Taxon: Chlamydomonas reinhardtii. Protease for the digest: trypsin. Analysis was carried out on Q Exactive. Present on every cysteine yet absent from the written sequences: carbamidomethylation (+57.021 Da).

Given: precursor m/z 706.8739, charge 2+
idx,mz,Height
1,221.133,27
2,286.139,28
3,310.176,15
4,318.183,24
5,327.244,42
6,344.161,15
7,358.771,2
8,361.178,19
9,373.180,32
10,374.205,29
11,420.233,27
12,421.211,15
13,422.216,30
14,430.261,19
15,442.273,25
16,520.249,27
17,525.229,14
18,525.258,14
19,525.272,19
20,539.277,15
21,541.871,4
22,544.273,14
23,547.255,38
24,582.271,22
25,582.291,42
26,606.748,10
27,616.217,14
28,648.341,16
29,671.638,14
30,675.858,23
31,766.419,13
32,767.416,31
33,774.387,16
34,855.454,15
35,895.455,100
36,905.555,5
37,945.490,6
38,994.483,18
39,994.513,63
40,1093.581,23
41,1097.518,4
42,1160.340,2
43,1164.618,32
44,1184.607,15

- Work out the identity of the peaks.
  310.176  y2 +YK
525.272  y4 +SQ
582.291  y5 +G
766.419  y7 +LA
895.455  y8 +E
994.513  y9 +V
1093.581  y10 +V
1164.618  y11 +A
421.211  y3-17
318.183  int(FAV)

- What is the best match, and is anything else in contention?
  TFAVVELAGSQYK
Match confidence: very strong

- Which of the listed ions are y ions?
  y2, y4, y5, y7, y8, y9, y10 and y11.

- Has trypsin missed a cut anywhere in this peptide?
  No, none.

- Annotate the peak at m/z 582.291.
  m/z 582.291 corresponds to y5, i.e. the last 5 residues (GSQYK), charge 1+.

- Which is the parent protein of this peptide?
  Large ribosomal subunit protein bL21m (CHLRE_09g388550v5, A0A2K3DDN8), residues 214 to 226.